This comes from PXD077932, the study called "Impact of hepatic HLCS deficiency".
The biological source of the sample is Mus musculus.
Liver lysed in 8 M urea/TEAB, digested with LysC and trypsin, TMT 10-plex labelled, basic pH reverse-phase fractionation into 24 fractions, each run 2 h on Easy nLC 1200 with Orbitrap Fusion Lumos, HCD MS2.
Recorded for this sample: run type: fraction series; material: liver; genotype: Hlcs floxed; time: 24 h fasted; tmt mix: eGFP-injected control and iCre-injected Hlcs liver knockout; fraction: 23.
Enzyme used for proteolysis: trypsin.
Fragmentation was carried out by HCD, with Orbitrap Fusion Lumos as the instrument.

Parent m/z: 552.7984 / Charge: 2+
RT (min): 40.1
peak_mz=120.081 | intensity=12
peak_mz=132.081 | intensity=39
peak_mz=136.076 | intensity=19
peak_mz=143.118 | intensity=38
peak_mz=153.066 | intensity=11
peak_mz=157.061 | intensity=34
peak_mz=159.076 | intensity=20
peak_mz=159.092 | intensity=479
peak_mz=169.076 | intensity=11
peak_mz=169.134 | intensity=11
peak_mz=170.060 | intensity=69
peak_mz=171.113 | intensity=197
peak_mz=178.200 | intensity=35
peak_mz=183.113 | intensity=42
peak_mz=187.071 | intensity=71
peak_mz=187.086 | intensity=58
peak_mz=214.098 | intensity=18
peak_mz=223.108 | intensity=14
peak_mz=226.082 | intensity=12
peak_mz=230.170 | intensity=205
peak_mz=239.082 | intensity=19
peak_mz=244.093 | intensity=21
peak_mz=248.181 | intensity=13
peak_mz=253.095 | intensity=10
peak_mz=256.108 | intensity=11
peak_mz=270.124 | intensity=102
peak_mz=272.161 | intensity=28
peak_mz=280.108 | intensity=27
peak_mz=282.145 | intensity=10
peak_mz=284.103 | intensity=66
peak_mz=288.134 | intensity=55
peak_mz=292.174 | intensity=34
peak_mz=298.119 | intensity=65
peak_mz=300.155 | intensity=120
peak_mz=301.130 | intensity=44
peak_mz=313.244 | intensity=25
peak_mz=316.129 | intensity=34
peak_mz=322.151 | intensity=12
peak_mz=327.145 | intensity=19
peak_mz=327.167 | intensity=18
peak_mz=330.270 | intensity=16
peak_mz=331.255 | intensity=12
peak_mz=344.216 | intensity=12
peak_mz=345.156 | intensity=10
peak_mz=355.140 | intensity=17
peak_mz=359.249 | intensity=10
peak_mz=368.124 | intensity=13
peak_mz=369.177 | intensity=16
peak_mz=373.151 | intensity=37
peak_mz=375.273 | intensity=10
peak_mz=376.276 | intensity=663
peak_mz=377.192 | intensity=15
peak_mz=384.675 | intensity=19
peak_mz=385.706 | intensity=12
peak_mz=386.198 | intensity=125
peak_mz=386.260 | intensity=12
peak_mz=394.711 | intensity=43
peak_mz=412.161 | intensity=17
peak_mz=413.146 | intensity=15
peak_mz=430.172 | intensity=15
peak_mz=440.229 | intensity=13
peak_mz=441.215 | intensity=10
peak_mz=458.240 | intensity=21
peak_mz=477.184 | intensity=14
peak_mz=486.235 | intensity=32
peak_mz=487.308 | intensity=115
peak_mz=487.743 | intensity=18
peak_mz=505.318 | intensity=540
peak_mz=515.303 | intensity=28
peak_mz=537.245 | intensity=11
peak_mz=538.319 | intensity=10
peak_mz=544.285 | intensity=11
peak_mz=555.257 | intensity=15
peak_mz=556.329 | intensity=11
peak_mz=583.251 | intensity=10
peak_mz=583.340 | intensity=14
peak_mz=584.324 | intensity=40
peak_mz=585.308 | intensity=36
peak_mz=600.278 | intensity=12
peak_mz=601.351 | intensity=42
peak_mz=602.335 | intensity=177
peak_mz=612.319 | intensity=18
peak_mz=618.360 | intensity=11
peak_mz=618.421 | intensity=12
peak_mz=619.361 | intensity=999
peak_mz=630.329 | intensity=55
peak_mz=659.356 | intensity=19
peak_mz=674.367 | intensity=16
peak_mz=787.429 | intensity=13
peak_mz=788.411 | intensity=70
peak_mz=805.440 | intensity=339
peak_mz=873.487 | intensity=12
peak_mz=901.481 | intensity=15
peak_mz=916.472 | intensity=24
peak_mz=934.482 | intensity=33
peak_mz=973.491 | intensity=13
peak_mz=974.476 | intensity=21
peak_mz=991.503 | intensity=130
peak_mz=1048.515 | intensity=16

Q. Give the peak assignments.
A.
143.118	a(2)
159.076	internal GE-CO
159.092	W immonium
171.113	b(2)
187.071	internal GE
226.082	internal NE-H2O
230.170	cleaved tag
244.093	internal NE
272.161	a(3)
282.145	b(3)-H2O
288.134	internal EW-CO
298.119	internal EW-H2O
300.155	b(3)
301.130	internal WN
316.129	internal EW
355.140	internal GEW-H2O
359.249	y(1)-NH3
373.151	internal GEW
376.276	y(1)
394.711	y(4)-NH3^2
412.161	internal EWN-H2O
430.172	internal EWN
458.240	a(4)
486.235	b(4)
487.308	y(2)-H2O
487.743	y(6)-NH3^2
505.318	y(2)
544.285	parent-NH3^2
583.251	b(5)-NH3
600.278	b(5)
601.351	y(3)-H2O
602.335	y(3)-NH3
619.361	y(3)
787.429	y(4)-H2O
788.411	y(4)-NH3
805.440	y(4)
916.472	y(5)-H2O
934.482	y(5)
973.491	y(6)-H2O
974.476	y(6)-NH3
991.503	y(6)

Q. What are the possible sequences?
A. LGEWNEK[TMT6plex]
Assignment confidence: 0.99